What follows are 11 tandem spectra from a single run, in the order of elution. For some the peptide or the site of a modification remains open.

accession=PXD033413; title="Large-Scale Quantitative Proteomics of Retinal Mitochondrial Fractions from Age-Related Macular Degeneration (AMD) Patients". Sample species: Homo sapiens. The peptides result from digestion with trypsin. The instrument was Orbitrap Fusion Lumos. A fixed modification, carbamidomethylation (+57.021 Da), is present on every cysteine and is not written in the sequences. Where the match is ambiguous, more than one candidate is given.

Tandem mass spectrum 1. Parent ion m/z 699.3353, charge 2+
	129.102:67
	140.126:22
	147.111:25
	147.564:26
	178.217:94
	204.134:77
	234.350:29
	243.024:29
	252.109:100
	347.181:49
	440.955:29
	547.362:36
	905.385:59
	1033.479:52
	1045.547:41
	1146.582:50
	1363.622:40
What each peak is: 129.102: y1-H2O; 147.111: y1; 204.134: y2; 252.109: b2; 347.181: b3-H2O; 905.385: y9; 1033.479: y10
Peptide: HNLKDAGEAEEGK - fairly high
Modified residues: none; Cleavages seen: 5 of 12; Protein match: S-arrestin (SAG, P10523); Position in protein: 385-397

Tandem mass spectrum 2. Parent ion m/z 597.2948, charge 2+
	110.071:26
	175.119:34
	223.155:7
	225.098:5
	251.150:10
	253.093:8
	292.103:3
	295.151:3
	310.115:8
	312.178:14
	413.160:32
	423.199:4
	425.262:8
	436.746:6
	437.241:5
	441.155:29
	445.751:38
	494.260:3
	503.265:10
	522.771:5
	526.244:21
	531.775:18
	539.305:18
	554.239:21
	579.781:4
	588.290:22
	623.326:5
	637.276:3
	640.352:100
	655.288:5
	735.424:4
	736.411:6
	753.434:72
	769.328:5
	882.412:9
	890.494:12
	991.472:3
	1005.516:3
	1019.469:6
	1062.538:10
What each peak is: 110.071: H immonium; 175.119: y1; 223.155: HL-CO internal; 225.098: DH-CO internal; 251.150: HL internal; 253.093: DH internal; 295.151: y2-NH3; 310.115: GDH internal; 312.178: y2; 413.160: a4; 423.199: GDHL internal; 425.262: y3; 436.746: y7-H2O^2; 437.241: y7-NH3^2; 441.155: b4; 445.751: y7^2; 494.260: y8-H2O^2; 503.265: y8^2; 522.771: y9-H2O^2; 526.244: a5; 531.775: y9^2; 539.305: y4; 554.239: b5; 588.290: p-H2O^2; 623.326: y5-NH3; 637.276: b6-H2O; 640.352: y5; 655.288: b6; 735.424: y6-H2O; 736.411: y6-NH3; 753.434: y6; 769.328: b7; 882.412: b8; 890.494: y7; 991.472: a9; 1005.516: y8; 1019.469: b9; 1062.538: y9
Peptide: MGDHLTNLHR - high
Modified residues: none; Cleavages seen: 9 of 9; Protein match: Ferritin light chain (FTL, P02792); Position in protein: 145-154

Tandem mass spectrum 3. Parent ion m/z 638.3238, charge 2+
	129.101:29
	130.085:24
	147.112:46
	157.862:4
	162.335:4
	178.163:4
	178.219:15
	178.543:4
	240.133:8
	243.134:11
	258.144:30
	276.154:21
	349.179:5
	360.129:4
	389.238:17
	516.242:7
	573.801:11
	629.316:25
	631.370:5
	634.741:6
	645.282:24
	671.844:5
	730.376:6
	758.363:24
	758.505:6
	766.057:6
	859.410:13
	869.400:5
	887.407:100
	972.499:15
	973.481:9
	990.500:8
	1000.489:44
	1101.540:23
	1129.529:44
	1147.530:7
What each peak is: 129.101: y1-H2O; 130.085: y1-NH3; 147.112: y1; 243.134: EL internal; 258.144: y2-H2O; 276.154: y2; 389.238: y3; 516.242: b4; 573.801: y9^2; 629.316: p-H2O^2; 631.370: y5; 645.282: b5; 758.363: b6; 859.410: a7; 869.400: b7-H2O; 887.407: b7; 972.499: a8; 973.481: y8-NH3; 990.500: y8; 1000.489: b8; 1101.540: a9; 1129.529: b9
Peptide: ERTEELELEK - medium / ERTEELEIEK - very low

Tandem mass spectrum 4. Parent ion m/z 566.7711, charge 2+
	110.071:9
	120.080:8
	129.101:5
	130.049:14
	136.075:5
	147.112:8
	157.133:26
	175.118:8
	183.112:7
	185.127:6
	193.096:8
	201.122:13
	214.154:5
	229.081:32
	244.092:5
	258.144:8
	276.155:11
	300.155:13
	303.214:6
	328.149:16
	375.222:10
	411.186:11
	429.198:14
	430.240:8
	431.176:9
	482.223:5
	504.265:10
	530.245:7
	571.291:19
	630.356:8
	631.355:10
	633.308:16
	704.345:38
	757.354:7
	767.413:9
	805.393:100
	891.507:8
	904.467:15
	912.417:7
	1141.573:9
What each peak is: 129.101: y1-H2O; 147.112: y1; 183.112: VT-H2O internal; 201.122: VT internal; 229.081: b2; 258.144: y2-H2O; 276.155: y2; 300.155: a3; 328.149: b3; 375.222: y3; 411.186: b4-H2O; 429.198: b4; 431.176: TAEE internal; 482.223: b5-H2O; 504.265: y4; 633.308: y5; 704.345: y6; 805.393: y7; 904.467: y8
Peptide: [Acetyl]-GEVTAEEVEK - high
Modified residues: acetylation on the N-terminus; Cleavages seen: 8 of 9; Protein match: Rod cGMP-specific 3',5'-cyclic phosphodiesterase subunit alpha (PDE6A, P16499); Position in protein: 2-11

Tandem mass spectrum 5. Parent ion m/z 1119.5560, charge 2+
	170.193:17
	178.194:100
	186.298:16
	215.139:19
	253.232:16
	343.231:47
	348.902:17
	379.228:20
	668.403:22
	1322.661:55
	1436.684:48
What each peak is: 215.139: b2; 343.231: y3; 668.403: y6; 1322.661: y12; 1436.684: y13
Peptide: TLTLNCVNPENENAPEVPVK - fairly high
Modified residues: only the fixed ones; Cleavages seen: 5 of 19; Protein match: Plexin-A1 (PLXNA1, Q9UIW2); Position in protein: 1502-1521

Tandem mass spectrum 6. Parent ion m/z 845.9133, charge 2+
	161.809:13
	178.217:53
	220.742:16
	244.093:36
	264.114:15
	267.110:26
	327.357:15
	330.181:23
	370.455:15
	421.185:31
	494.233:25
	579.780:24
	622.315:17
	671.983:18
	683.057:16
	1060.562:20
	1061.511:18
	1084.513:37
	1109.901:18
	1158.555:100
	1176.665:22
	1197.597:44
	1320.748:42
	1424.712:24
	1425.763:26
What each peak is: 267.110: b2; 494.233: b4; 1084.513: y10; 1197.597: b11; 1424.712: y13
Peptide: HENILGFIASDMTSR - fairly high
Modified residues: none; Cleavages seen: 4 of 14; Protein match: Activin receptor type-1 (ACVR1, Q04771); Position in protein: 259-273

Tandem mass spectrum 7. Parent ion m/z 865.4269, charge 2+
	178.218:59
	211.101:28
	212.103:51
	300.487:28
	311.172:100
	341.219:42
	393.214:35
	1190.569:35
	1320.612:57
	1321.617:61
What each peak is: 212.103: b2; 311.172: b3; 341.219: y3; 393.214: b4-NH3; 1320.612: y12; 1321.617: y12+i
Peptide: NPVVMVDEIMSSSPPK - fairly high
Modified residues: none; Cleavages seen: 4 of 15; Protein match: Sodium/potassium/calcium exchanger 4 (SLC24A4, Q8NFF2); Position in protein: 303-318

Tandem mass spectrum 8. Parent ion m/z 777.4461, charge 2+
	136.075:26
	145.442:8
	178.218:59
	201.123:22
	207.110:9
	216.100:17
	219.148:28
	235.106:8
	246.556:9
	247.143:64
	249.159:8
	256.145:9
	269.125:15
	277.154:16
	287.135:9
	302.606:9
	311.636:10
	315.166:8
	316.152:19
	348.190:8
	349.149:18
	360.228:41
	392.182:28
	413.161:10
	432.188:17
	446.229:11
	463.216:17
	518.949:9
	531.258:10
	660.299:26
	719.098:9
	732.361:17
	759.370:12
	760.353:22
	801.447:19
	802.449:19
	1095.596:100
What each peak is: 219.148: a2; 247.143: b2; 360.228: b3; 1095.596: y9
Peptide: VFLVPCLLSQHLK - fairly high
Modified residues: only the fixed ones; Cleavages seen: 3 of 12; Protein match: Toll-like receptor 2 (TLR2, O60603); Position in protein: 348-360

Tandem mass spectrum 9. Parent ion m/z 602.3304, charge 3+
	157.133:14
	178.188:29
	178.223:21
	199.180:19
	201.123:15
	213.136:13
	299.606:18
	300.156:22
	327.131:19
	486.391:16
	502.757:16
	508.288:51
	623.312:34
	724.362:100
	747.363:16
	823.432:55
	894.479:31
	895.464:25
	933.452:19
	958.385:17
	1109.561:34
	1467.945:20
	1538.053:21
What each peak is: 201.123: LS internal; 300.156: DLA internal; 502.757: y9-H2O^2; 508.288: y4; 623.312: y5; 724.362: y6; 823.432: y7; 1109.561: y10
Peptide: GLIDLALSQAVTDVYAR - fairly high
Modified residues: none; Cleavages seen: 5 of 16; Protein match: Retinal-specific phospholipid-transporting ATPase ABCA4 (ABCA4, P78363); Position in protein: 1844-1860

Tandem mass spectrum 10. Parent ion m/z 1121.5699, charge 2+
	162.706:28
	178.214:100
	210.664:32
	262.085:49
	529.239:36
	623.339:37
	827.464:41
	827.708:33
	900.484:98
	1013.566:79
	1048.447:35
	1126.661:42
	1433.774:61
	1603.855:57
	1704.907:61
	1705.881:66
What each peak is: 262.085: b2; 900.484: y8; 1013.566: y9; 1126.661: y10; 1433.774: y12; 1603.855: y14; 1704.907: y15
Peptide: NM[Oxidation]YLTGLCFLLGPTQLTQR - fairly high
Modified residues: oxidation on M2; Cleavages seen: 7 of 18; Protein match: Integrin alpha-X (ITGAX, P20702); Position in protein: 119-137

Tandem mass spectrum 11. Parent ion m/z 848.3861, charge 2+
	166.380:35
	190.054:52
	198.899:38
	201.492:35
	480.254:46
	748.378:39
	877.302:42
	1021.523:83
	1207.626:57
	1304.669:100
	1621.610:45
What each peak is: 190.054: b1; 480.254: y4; 1021.523: y9; 1207.626: y10; 1304.669: y11
Peptide: [Acetyl]-M[Oxidation]DSPWDELALAFSR - fairly high
Modified residues: acetylation on the N-terminus and oxidation on M1; Cleavages seen: 5 of 13; Protein match: Trimeric intracellular cation channel type B (TMEM38B, Q9NVV0); Position in protein: 1-14